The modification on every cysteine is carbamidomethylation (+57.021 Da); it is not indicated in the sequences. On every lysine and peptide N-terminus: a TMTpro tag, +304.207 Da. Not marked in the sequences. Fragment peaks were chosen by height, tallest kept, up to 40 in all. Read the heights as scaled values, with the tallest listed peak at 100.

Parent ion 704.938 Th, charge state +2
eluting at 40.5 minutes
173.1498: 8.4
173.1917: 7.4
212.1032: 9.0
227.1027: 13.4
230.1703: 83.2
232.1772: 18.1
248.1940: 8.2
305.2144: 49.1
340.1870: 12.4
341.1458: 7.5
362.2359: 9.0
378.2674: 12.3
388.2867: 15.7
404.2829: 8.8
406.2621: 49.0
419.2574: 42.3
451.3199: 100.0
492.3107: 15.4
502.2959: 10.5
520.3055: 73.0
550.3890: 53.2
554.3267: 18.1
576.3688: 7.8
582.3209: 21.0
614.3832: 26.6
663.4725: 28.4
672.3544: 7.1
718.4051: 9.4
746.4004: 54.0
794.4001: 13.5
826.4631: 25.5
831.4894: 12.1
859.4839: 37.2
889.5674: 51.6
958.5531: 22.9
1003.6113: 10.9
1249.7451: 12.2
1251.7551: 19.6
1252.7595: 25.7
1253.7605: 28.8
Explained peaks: {"451.3199": "y1", "550.3890": "y2", "663.4725": "y3", "889.5674": "y5", "1003.6113": "y6", "406.2621": "b1", "520.3055": "b2", "746.4004": "b4", "859.4839": "b5", "958.5531": "b6", "502.2959": "b2-H2O", "378.2674": "a1", "492.3107": "a2", "718.4051": "a4", "831.4894": "a5", "212.1032": "int. NP", "227.1027": "int. PE", "340.1870": "int. PEI", "341.1458": "int. NPE", "305.2144": "whole tag"}
Likeliest peptide: TNPEIVK
P(correct): 99%
Formula: C51[13C]14H111N11[15N]4O18 | Monoisotopic mass: 1407.8583 Da | Explained intensity: 61% | Cleavages seen: 5 of 6 | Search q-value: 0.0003 | Protein: Coatomer subunit gamma (At4g34450, Q0WW26) | Residues: 171-177 | Taxon: Arabidopsis thaliana | Order not shown by the fragments: P3-E4

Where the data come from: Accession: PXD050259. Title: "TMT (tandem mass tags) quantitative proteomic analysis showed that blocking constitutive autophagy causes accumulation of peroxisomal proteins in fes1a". Material from Arabidopsis thaliana was analysed. Sample conditions: material: seedlings; medium: MS solid medium. For digestion, trypsin was used. Tandem mass spectra were obtained on Q Exactive HF by means of HCD fragmentation.